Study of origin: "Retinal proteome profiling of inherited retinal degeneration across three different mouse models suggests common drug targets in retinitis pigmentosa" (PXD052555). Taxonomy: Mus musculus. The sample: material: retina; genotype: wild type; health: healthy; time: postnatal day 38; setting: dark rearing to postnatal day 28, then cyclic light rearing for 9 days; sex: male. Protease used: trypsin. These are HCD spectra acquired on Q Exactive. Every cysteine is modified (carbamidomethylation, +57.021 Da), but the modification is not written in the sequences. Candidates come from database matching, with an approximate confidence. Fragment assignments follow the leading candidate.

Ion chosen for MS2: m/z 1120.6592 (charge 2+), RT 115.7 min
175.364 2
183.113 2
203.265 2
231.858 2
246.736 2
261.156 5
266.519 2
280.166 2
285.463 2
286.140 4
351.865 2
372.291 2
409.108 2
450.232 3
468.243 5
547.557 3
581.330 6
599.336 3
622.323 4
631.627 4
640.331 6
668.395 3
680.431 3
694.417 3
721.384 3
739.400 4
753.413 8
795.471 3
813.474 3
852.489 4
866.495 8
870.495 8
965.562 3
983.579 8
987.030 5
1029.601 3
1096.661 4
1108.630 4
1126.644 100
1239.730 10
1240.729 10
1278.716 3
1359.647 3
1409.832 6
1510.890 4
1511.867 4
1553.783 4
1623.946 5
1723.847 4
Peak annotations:
261.156	y3
286.140	b3-H2O
599.336	b6-H2O
668.395	y14-NH3^2
813.474	b8-H2O
870.495	b9-H2O
983.579	b10-H2O
1029.601	y11
1096.661	b11-H2O
1108.630	y12-H2O
1126.644	y12
1239.730	y13
1240.729	y13+i
1409.832	b14
1510.890	y16
1623.946	y17
ID: TTTLSILTGLLPPTSGTVLIGGK (0.90)
PTMs: none | Elemental formula: C101H178N24O32 | Theoretical neutral mass: 2239.3039 Da | Backbone bonds with an ion: 7 of 22 | Source protein: Retinal-specific phospholipid-transporting ATPase ABCA4 (Abca4, O35600) | Position in protein: 970-992 | Organism: Mus musculus | Residues the ladder does not order: T1-I6, T8-L10, P13-T14, S15-I20, G21-K23